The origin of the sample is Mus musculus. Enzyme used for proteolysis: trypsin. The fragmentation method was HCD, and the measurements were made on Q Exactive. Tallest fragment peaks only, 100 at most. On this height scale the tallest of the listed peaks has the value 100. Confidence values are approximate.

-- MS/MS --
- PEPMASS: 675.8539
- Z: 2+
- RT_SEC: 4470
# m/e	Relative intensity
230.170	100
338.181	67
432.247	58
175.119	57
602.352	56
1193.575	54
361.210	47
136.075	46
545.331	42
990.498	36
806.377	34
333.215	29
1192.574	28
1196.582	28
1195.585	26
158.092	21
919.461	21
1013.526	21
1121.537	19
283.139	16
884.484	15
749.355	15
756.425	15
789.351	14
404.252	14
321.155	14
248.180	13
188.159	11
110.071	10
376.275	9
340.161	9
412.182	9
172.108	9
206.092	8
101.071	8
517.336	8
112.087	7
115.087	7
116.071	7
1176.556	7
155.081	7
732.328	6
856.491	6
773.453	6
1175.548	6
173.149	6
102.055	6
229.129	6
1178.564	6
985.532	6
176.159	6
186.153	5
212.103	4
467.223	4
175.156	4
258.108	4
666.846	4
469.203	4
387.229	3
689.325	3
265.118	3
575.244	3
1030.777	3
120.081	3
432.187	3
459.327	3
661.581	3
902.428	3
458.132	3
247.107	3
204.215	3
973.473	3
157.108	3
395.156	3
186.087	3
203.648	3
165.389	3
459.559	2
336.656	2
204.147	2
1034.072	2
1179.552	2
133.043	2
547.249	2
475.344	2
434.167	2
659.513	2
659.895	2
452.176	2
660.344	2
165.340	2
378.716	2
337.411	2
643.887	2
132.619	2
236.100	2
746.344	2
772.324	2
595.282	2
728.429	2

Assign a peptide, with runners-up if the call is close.
[+229.1629]-MALGPGQEYR (very high)

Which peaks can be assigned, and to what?
101.071 = imm(Q), 102.055 = imm(E), 112.087 = imm(R-NH3), 136.075 = imm(Y), 155.081 = int. GP, 157.108 = y1-H2O, 158.092 = y1-NH3, 175.119 = y1, 186.087 = int. GQ, 212.103 = int. GPG, 230.170 = tag ion, 258.108 = int. QE, 283.139 = int. PGQ, 321.155 = y2-NH3, 333.215 = a1, 338.181 = y2, 340.161 = int. GPGQ, 361.210 = b1, 404.252 = a2, 412.182 = int. PGQE, 432.247 = b2, 467.223 = y3, 517.336 = a3, 545.331 = b3, 575.244 = int. PGQEY, 595.282 = y4, 602.352 = b4, 666.846 = precursor-H2O++, 728.429 = a6, 732.328 = y6-NH3, 749.355 = y6, 756.425 = b6, 789.351 = y7-NH3, 806.377 = y7, 856.491 = a7, 884.484 = b7, 902.428 = y8-NH3, 919.461 = y8, 973.473 = y9-NH3, 985.532 = a8, 990.498 = y9, 1013.526 = b8

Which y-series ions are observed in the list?
y1, y2, y3, y4, y6, y7, y8 and y9.

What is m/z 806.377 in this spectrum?
What appears at m/z 806.377 is y7, namely the last 7 residues (GPGQEYR), charge 1+.

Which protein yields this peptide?
Carbonic anhydrase 9 (Ca9, Q8VHB5), residues 191 to 200 (shared; other genes: 1).